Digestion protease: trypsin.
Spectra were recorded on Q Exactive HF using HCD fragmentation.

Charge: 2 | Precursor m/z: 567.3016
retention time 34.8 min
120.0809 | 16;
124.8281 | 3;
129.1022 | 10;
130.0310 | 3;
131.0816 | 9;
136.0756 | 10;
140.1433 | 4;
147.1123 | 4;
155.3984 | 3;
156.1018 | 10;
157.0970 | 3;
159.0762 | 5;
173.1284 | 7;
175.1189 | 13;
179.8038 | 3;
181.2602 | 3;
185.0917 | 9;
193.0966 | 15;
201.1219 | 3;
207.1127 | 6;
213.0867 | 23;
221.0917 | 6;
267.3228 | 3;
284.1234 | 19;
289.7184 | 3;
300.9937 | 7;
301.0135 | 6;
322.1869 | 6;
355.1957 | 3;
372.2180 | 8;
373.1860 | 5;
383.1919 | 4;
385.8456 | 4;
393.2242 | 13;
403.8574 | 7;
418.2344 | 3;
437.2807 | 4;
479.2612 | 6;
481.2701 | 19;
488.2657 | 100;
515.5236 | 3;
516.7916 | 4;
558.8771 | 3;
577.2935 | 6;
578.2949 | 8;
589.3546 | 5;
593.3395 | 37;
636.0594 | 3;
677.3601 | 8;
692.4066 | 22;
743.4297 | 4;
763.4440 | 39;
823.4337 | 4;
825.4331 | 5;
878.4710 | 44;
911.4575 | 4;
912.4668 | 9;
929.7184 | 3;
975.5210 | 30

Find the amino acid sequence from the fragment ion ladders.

Precursor neutral mass is 1132.589 Da (m/z 567.3016, charge state 2+).

y ions read from the C-terminal end; the starting point is water plus a proton (19.018):
y1 175.1189: +156.1011 = R
y2 322.1869: +147.0680 = F
y3 393.2242: +71.0373 = A
y 593.3395: +200.1153 = tentatively L/I + S, or T + V, order unknown
y 692.4066: +99.0671 = V
y 763.4440: +71.0374 = A
y 878.4710: +115.0270 = D
y 975.5210: +97.0500 = P
Interval from the last y ion to the full peptide (MH+): 158.07 = tentatively A + S, or G + T, order unknown

Sequence with mass gaps: {158.07}PDAV{200.1153}AFR.

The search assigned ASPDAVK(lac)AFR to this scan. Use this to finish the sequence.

- AS: calculated 158.069, observed 158.07
- K(lac): calculated 200.116, observed 200.1153
The peptide's calculated mass is 1132.588 Da.

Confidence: fairly high
Ions assigned: Imm-F (120.08), a2 (131.08), int(SP-CO) (157.10), b2 (159.08), y1 (175.12), int(SP) (185.09), int(PD) (213.09), int(PDA) (284.12), y2 (322.19), int(PDAV) (383.19), y3 (393.22), y8-H2O(2+) (479.26), y8(2+) (488.27), y4 (593.34), y5 (692.41), y6 (763.44), y7 (878.47), y8 (975.52)